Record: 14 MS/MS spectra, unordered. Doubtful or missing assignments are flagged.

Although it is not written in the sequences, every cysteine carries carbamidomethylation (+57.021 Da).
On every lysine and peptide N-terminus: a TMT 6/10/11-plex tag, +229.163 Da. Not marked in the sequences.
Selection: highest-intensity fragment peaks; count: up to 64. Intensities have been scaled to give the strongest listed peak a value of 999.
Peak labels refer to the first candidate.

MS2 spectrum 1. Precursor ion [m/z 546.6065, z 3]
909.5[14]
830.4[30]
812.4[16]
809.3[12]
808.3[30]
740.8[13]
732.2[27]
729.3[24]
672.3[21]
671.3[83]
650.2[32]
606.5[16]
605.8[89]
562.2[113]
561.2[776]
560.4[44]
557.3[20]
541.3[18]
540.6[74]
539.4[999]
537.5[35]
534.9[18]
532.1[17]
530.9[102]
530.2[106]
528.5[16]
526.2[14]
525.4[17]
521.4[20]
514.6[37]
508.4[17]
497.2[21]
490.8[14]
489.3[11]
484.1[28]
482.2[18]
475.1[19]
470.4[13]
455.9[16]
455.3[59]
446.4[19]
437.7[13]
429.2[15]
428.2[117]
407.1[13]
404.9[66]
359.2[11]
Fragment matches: 428.2 [y_4], 671.3 [y_6], 808.3 [y_7], 404.9 [y_7^2], 455.3 [y_8^2], 539.4 [y_10^2], 561.2 [b_3], 729.3 [b_5], 830.4 [b_6], 484.1 [b_7^2], 605.8 [b_9^2], 732.2 [b_12^2], 530.2 [y_10-H2O^2], 429.2 [y_4+i], 562.2 [b_3+i], 672.3 [y_6+i], 809.3 [y_7+i]
Likeliest peptide: ESDPATHNEPGVR
Estimated probability: 99%
Error: -1.9 ppm
Intensity explained: 79%

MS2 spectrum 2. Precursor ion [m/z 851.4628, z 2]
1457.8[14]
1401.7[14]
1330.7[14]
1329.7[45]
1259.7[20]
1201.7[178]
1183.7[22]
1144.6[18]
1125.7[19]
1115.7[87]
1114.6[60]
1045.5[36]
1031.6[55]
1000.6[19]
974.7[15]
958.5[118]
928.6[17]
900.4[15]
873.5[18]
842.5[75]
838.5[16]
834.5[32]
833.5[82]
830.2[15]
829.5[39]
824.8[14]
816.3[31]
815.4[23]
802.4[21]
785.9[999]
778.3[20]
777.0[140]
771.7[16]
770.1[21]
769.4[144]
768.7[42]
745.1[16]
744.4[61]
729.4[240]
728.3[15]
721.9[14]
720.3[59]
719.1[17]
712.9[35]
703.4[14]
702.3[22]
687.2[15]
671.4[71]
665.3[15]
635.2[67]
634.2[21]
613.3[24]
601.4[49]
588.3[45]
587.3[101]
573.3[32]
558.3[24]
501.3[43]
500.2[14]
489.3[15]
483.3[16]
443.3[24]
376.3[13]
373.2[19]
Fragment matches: no ion series assigned
Likeliest peptide: no confident match

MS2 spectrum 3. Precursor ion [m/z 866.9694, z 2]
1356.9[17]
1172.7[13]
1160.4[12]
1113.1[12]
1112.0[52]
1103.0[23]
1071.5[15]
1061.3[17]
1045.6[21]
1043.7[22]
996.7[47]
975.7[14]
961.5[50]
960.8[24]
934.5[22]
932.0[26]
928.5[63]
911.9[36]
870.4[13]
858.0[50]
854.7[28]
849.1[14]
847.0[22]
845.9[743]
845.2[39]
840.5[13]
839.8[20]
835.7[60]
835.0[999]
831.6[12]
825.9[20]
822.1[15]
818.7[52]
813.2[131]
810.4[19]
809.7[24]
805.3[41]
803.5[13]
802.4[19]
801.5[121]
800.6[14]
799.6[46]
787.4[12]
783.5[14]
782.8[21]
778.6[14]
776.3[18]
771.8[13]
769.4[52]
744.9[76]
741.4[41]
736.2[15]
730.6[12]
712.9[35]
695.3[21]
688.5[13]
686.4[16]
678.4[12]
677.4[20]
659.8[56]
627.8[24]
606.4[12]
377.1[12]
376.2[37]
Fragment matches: 799.6 [y_7], 928.5 [y_8], 1043.7 [y_9], 805.3 [b_5], 934.5 [b_6], 801.5 [b_12^2], 858.0 [precursor-H2O^2], 800.6 [y_7+i]
Likeliest peptide: M[Oxidation]LAEDELRDAVLL
Estimated probability: 90%
Error: -2.2 ppm
Intensity explained: 11%

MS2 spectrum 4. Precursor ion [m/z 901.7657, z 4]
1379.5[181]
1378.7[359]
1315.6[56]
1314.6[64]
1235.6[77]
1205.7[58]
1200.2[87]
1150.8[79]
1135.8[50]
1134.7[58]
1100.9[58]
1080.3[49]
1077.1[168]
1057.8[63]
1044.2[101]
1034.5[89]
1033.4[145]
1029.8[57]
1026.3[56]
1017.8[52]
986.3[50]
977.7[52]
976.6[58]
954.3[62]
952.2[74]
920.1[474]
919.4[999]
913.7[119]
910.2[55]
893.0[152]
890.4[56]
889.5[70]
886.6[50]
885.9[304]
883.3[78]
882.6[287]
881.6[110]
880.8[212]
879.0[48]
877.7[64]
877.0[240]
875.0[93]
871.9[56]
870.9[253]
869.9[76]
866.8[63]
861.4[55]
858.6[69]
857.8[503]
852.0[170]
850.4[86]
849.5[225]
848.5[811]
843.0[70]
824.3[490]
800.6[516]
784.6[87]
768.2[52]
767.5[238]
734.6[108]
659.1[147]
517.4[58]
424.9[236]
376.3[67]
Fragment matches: 376.3 [y_1], 848.5 [y_5], 424.9 [y_5^2], 976.6 [y_6], 1033.4 [y_7], 1134.7 [y_8], 1205.7 [y_9], 1080.3 [y_16^2], 659.1 [b_12^3], 1044.2 [b_13^2], 1100.9 [b_14^2], 767.5 [b_15^3], 1200.2 [b_16^2], 800.6 [b_16^3], 824.3 [b_17^3], 857.8 [b_18^3], 877.0 [b_19^3], 1378.7 [b_20^2], 919.4 [b_20^3], 849.5 [y_5+i], 1034.5 [y_7+i], 1135.8 [y_8+i]
Likeliest peptide: TADLDKEVNKGDILVVATGQPEM[Oxidation]VK selected as M+1
Estimated probability: 80%
Not ruled out: TADLDKEVN[Deamidated]KGDILVVATGQPEM[Oxidation]VK (20%)

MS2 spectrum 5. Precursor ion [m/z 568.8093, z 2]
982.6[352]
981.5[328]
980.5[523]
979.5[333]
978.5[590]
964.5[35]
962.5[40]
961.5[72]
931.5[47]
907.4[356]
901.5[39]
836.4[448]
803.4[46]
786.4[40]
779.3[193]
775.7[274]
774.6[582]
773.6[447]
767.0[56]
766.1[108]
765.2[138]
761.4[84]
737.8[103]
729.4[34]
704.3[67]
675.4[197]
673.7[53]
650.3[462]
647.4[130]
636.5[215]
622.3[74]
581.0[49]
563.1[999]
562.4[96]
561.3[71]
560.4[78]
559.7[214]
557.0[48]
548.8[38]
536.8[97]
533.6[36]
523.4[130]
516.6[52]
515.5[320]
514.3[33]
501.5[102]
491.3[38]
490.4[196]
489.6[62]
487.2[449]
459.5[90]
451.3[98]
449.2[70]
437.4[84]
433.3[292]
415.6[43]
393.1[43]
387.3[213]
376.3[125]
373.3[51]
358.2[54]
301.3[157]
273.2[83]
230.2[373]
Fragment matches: 376.3 [y_1], 433.3 [y_2], 490.4 [y_3], 650.3 [y_4], 779.3 [y_5], 836.4 [y_6], 301.3 [b_1], 358.2 [b_2], 487.2 [b_3], 647.4 [b_4], 704.3 [b_5], 273.2 [a_1], 761.4 [b_6 or y_5-H2O], 559.7 [precursor-H2O^2], 491.3 [y_3+i]
Likeliest peptide: AGECGGK
Estimated probability: 99%
Error: -1.8 ppm
Intensity explained: 26%

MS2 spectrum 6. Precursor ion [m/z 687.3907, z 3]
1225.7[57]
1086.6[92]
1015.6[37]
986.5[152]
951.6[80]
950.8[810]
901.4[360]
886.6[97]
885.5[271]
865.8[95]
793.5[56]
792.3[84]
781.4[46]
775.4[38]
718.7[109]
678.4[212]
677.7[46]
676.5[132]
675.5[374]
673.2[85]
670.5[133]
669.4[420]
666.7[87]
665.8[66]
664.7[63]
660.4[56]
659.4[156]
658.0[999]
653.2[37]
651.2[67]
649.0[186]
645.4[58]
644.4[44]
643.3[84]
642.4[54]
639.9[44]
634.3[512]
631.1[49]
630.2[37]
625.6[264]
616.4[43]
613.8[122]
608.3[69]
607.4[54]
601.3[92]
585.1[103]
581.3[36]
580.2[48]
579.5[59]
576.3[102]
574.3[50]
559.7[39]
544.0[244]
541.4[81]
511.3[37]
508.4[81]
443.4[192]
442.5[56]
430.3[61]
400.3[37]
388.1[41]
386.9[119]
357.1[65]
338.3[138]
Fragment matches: 607.4 [y_6], 576.3 [b_3], 675.5 [b_4], 338.3 [b_4^2], 386.9 [b_5^2], 885.5 [b_6], 443.4 [b_6^2], 541.4 [b_8^2], 585.1 [b_9^2], 634.3 [b_10^2], 792.3 [b_13^2], 865.8 [b_14^2], 901.4 [b_15^2], 950.8 [b_16^2], 986.5 [b_17^2], 775.4 [y_8-H2O], 625.6 [b_10-H2O^2], 676.5 [b_4+i], 886.6 [b_6+i]
Likeliest peptide: AQFVPLPVSVSVEFAVAA
Estimated probability: 90%
Error: -2.6 ppm
Intensity explained: 46%

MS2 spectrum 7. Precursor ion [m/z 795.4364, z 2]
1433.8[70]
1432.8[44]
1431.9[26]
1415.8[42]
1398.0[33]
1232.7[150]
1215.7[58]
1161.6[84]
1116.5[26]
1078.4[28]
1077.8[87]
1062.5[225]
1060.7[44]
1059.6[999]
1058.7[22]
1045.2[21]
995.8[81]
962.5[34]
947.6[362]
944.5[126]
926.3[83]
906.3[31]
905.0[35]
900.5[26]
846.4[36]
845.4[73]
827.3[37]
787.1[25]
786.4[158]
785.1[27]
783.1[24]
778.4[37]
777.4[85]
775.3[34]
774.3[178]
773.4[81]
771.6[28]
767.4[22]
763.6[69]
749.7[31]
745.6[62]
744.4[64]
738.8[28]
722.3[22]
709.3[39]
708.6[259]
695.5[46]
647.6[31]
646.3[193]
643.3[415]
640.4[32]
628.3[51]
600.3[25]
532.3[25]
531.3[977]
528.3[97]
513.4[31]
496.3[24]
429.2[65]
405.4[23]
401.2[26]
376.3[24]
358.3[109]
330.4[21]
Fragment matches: 531.3 [y_5], 646.3 [y_6], 947.6 [y_9], 1062.5 [y_10], 1161.6 [y_11], 1232.7 [y_12], 358.3 [b_1], 429.2 [b_2], 528.3 [b_3], 643.3 [b_4], 744.4 [b_5], 845.4 [b_6], 944.5 [b_7], 1059.6 [b_8], 1116.5 [b_9], 1215.7 [b_10], 1415.8 [b_12], 513.4 [y_5-H2O], 628.3 [y_6-H2O], 401.2 [a_2], 786.4 [precursor-H2O^2], 532.3 [y_5+i], 1060.7 [b_8+i]
Likeliest peptide: QAVDTTVN[Deamidated]GVSIR
Estimated probability: 99%
Error: -2.6 ppm
Intensity explained: 69%

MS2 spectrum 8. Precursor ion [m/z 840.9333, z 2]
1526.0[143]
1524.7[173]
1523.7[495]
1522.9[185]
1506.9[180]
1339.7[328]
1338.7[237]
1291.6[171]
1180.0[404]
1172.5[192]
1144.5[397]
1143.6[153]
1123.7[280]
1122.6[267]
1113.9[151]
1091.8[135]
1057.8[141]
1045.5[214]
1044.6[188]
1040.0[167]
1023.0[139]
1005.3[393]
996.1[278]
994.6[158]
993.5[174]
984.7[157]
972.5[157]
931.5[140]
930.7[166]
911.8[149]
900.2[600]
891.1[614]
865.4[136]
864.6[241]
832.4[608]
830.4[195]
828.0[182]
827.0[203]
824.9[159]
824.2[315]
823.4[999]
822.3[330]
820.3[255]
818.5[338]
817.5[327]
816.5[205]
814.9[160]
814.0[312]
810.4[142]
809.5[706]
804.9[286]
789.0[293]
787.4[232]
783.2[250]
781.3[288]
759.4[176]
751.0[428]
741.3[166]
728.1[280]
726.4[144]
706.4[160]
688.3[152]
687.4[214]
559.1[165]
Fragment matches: 864.6 [y_7], 993.5 [y_8], 1122.6 [y_9], 1338.7 [y_11], 559.1 [b_3], 817.5 [b_5], 930.7 [b_6], 1044.6 [b_7], 1143.6 [b_8], 1506.9 [b_11], 865.4 [y_7+i]
Likeliest peptide: LSEEELNVFSER
Estimated probability: 90%
Error: -2.9 ppm
Intensity explained: 13%

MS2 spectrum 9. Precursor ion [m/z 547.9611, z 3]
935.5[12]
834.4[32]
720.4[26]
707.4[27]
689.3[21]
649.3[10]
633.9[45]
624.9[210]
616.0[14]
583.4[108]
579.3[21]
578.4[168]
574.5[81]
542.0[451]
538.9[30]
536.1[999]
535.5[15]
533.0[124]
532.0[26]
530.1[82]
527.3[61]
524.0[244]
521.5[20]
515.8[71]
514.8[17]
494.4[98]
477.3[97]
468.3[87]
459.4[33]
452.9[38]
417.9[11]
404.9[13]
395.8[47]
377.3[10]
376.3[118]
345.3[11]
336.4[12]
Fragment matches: 376.3 [y_1], 477.3 [y_2], 578.4 [y_3], 707.4 [y_4], 720.4 [b_6], 834.4 [b_7], 935.5 [b_8], 468.3 [b_8^2], 533.0 [b_9^2], 583.4 [b_10^2], 633.9 [b_11^2], 689.3 [y_4-H2O], 452.9 [y_6-H2O^2], 532.0 [y_8-H2O^2], 524.0 [b_9-H2O^2], 574.5 [b_10-H2O^2], 624.9 [b_11-H2O^2], 542.0 [precursor-H2O^3], 377.3 [y_1+i], 579.3 [y_3+i]
Likeliest peptide: TSSGSANTETTK
Estimated probability: 99%
Error: -0.5 ppm
Intensity explained: 56%

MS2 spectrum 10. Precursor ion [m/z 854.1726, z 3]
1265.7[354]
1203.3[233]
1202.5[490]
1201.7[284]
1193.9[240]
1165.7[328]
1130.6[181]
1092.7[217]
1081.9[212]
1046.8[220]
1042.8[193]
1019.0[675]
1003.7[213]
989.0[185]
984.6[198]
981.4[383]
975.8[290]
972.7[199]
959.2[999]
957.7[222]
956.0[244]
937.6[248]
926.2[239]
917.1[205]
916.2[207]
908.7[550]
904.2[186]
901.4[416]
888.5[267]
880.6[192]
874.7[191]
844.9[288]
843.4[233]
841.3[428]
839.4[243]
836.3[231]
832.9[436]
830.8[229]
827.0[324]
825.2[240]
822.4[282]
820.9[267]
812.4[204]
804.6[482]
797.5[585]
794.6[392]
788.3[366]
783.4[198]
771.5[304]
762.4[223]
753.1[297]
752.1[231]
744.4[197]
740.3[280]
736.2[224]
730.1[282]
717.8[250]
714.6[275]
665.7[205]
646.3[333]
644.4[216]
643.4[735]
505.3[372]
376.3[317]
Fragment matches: 376.3 [y_1], 643.4 [y_4], 744.4 [y_5], 972.7 [y_7], 665.7 [y_8^2], 730.1 [y_9^2], 901.4 [y_12^2], 957.7 [y_13^2], 1130.6 [y_16^2], 646.3 [b_4], 888.5 [b_6], 794.6 [b_10^2], 908.7 [b_12^2], 959.2 [b_13^2], 1092.7 [b_16^2], 505.3 [a_3], 644.4 [y_4+i]
Likeliest peptide: ATMLIENVEKDLTPGLK selected as M+1
Estimated probability: 99%
Intensity explained: 31%

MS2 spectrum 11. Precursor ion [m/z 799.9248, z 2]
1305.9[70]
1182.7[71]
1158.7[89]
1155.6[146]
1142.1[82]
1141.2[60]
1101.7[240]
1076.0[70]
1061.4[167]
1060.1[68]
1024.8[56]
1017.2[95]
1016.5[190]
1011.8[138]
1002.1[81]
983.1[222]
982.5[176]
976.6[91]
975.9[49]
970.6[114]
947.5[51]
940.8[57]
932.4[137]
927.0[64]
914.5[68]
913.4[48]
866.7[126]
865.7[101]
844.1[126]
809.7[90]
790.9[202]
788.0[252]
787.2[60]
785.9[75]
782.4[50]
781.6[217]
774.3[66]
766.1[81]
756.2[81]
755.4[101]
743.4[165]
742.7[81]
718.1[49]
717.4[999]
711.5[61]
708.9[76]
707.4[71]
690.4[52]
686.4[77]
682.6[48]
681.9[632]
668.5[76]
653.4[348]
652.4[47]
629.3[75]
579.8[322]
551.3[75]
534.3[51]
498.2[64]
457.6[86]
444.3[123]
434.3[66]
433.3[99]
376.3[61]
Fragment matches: 498.2 [y_5], 629.3 [y_6], 1155.6 [y_11], 444.3 [b_2], 970.6 [b_7], 1101.7 [b_8], 1158.7 [b_9], 1305.9 [b_10], 790.9 [precursor-H2O^2]
Likeliest peptide: TLPTNTLMGFGAF
Estimated probability: 90%
Error: -1.7 ppm
Intensity explained: 14%

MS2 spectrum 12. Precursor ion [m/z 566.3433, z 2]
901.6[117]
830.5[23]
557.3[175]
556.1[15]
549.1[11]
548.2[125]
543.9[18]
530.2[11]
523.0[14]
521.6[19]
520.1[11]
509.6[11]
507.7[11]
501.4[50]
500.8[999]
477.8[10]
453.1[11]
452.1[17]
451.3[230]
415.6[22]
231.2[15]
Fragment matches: 231.2 [y_2], 501.4 [b_3], 830.5 [b_6], 901.6 [b_7], 557.3 [precursor-H2O^2]
Likeliest peptide: AVTSEIAVL
Estimated probability: 99%
Error: -2.6 ppm
Intensity explained: 20%

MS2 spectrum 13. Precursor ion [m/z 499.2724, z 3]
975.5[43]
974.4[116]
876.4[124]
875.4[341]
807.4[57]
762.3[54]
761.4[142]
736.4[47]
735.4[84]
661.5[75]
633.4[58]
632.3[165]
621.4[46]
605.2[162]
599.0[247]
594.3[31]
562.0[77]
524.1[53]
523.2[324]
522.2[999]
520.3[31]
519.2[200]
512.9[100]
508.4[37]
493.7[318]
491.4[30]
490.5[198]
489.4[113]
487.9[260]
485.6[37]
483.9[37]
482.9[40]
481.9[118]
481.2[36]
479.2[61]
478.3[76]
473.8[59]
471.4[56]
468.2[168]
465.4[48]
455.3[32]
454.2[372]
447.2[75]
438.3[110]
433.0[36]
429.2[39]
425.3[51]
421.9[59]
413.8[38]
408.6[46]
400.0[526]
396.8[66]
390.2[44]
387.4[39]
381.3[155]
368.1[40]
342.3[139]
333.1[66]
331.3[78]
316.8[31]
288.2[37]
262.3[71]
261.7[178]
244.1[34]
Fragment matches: 288.2 [y_2], 425.3 [y_3], 522.2 [y_4], 261.7 [y_4^2], 621.4 [y_5], 735.4 [y_6], 368.1 [y_6^2], 489.4 [y_8^2], 519.2 [b_3], 632.3 [b_4], 761.4 [b_5], 381.3 [b_5^2], 875.4 [b_6], 438.3 [b_6^2], 974.4 [b_7], 487.9 [b_7^2], 605.2 [b_9^2], 661.5 [b_10^2], 520.3 [b_3+i], 523.2 [y_4+i], 633.4 [b_4+i], 736.4 [y_6+i], 762.3 [b_5+i], 876.4 [b_6+i], 975.5 [b_7+i]
Likeliest peptide: SSDLENVPHLR
Estimated probability: 99%
Error: -2.7 ppm
Intensity explained: 52%

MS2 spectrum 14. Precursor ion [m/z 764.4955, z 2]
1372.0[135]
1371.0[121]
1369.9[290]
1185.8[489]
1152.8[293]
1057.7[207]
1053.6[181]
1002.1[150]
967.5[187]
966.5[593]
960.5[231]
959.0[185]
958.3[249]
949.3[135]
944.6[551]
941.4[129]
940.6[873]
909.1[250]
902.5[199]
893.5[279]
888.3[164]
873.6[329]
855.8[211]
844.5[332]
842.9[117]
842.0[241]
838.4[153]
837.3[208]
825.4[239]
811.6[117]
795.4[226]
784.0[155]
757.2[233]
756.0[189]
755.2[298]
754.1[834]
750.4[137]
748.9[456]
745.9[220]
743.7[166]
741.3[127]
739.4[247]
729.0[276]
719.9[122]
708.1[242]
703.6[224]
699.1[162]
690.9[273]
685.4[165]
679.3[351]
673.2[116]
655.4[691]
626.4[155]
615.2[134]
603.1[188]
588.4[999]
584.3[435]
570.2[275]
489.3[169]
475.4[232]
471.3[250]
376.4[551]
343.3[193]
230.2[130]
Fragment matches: 376.4 [y_1], 475.4 [y_2], 588.4 [y_3], 703.6 [y_4], 873.6 [y_6], 944.6 [y_7], 1057.7 [y_8], 1185.8 [y_10], 343.3 [b_1], 471.3 [b_3], 584.3 [b_4], 655.4 [b_5], 940.6 [b_8], 1053.6 [b_9], 1152.8 [b_10], 941.4 [b_8+i]
Likeliest peptide: IGAIAIGDLVK
Estimated probability: 99%
Error: -2.4 ppm
Intensity explained: 38%

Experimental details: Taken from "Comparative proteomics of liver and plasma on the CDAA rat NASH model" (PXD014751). The analysed material came from Rattus norvegicus. Recorded for this sample: strain: Han Wistar (RjHan:WI); time: 12 weeks on diet; diet: CDAA and CSAA animals mixed in one TMT plex. Protease: trypsin. Fragmentation was carried out by CID, with Orbitrap Fusion Lumos as the instrument. Expect fragment mass errors of up to 0.5 m/z.